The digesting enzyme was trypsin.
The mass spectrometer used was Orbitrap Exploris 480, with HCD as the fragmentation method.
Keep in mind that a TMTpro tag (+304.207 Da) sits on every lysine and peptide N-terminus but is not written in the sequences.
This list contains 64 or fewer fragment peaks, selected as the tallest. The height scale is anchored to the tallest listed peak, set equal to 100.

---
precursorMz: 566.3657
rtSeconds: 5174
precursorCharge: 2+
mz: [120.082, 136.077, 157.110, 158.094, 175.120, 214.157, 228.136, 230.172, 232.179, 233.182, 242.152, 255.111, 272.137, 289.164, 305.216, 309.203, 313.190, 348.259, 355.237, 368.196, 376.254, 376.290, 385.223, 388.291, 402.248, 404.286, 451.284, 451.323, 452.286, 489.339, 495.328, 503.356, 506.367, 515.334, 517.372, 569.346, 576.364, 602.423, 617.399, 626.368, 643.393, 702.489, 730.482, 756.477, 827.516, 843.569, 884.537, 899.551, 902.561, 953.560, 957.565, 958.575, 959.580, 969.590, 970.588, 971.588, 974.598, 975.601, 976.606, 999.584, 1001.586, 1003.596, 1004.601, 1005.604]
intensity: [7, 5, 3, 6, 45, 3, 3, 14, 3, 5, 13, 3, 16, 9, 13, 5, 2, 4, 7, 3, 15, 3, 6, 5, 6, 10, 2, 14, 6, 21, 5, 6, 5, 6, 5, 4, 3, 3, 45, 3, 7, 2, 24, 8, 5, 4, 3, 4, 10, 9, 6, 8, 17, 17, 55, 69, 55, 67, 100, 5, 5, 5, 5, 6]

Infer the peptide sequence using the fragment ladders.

Precursor record: m/z 566.3657 | charge 2+ | neutral mass 1130.717 Da.

The y-ion series, read from the C-terminus, with a start of 19.018 (water plus a proton):
y1 175.120: +156.102 = R
y2 289.164: +114.044 = N
y3 402.248: +113.084 = L/I
y4 515.334: +113.086 = L/I
y5 643.393: +128.059 = Q
y6 756.477: +113.084 = L/I
Delta (MH+ - last y): 375.25 = A with the terminal +304.21

Here is the b series, read from the N-terminus and starting from a proton (1.007):
b1 376.254: +375.247 = A with the terminal +304.21
b2 489.339: +113.085 = L/I
b3 617.399: +128.060 = Q
b4 730.482: +113.083 = L/I
b5 843.569: +113.087 = L/I
Mass difference, last b ion to MH+ minus H2O: 270.14 = a gap, perhaps N + R

AIQIINR, calculated mass 1130.710 Da, is the peptide that was matched. Caveat: nothing in these steps tells L from I.

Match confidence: 0.99
Peak assignments:
157.110	y1-H2O
158.094	y1-NH3
175.120	y1
272.137	y2-NH3
289.164	y2
305.216	whole tag
348.259	a1
355.237	internal IQI
376.254	b1
385.223	y3-NH3
402.248	y3
489.339	b2
515.334	y4
617.399	b3
626.368	y5-NH3
643.393	y5
702.489	a4
730.482	b4
756.477	y6
843.569	b5